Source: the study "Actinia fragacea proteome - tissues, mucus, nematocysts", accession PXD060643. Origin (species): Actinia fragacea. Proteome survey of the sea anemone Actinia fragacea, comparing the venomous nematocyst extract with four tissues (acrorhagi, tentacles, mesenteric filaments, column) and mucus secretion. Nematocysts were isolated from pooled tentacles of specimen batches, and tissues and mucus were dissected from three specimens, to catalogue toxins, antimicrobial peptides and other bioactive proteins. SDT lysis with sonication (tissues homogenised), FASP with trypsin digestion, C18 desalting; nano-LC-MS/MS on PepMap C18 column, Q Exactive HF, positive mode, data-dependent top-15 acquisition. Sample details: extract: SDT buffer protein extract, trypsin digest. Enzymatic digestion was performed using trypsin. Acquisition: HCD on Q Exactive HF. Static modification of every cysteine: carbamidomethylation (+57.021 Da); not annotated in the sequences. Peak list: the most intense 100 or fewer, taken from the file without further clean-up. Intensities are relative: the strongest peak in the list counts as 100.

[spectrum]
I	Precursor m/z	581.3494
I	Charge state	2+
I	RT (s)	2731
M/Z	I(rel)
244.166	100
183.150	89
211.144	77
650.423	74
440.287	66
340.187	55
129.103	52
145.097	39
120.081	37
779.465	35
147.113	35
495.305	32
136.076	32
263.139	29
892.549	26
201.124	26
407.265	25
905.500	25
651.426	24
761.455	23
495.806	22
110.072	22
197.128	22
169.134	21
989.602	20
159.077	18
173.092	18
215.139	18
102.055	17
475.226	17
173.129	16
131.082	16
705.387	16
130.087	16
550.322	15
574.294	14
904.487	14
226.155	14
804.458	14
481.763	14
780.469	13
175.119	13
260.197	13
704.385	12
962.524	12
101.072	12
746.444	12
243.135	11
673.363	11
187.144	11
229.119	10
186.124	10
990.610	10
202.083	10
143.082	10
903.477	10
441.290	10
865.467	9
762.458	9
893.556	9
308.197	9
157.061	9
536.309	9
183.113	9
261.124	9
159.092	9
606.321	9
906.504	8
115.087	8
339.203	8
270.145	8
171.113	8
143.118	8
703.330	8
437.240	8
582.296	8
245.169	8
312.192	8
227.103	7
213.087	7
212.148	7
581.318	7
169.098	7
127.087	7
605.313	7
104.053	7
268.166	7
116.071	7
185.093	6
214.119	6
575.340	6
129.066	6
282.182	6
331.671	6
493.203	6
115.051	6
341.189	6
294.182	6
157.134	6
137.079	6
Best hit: TAPLEPIPVPK
Estimated confidence: firm, 99%
Chemical formula: C55H92N12O15 | Calculated mass: 1160.6805 Da | Mass error: +3.2 ppm | Intensity explained: 46% | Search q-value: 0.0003 | Protein: Microtubule-associated protein Jupiter (LOC116295621, A0A6P8HVG6) | Location: 83-93 | Order not shown by the fragments: T1-A2, P6-I7, P8-V9
Peaks accounted for: 102.055 imm(E), 129.103 y1-H2O, 130.087 y1-NH3, 145.097 a2, 147.113 y1, 173.092 b2, 226.155 y2-H2O, 244.166 y2, 245.169 y2 isotope, 270.145 b3, 282.182 int. APL, 294.182 int. PVP, 308.197 int. PIP, 340.187 int. PLE, 341.189 int. PLE isotope, 407.265 int. PIPV, 437.240 int. PLEP, 440.287 y4, 441.290 y4 isotope, 495.305 y9(2+), 495.806 y9(2+) isotope, 550.322 int. PLEPI, 650.423 y6, 651.426 y6 isotope, 761.455 y7-H2O, 762.458 y7-H2O isotope, 779.465 y7, 780.469 y7 isotope, 892.549 y8, 893.556 y8 isotope, 989.602 y9, 990.610 y9 isotope